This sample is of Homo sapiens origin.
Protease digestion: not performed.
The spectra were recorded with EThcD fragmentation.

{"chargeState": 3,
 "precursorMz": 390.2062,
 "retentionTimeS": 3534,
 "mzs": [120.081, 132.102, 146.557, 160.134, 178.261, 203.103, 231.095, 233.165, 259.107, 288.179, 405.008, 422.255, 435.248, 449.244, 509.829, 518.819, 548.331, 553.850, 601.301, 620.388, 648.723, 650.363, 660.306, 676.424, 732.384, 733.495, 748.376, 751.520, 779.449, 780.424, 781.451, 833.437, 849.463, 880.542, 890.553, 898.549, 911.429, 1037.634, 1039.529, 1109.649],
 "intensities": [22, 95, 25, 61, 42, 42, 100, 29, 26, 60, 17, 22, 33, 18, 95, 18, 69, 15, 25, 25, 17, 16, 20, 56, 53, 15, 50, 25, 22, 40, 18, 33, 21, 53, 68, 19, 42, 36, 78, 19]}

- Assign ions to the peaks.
  y6 at 849.463, z3 at 422.255, z5 at 732.384, z6 at 833.437, c5 at 601.301, c6 at 748.376, c7 at 911.429, c8 at 1039.529, imm F at 120.081

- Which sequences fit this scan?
  ATFTYFYKK
Assignment confidence: 0.99
Could also be: none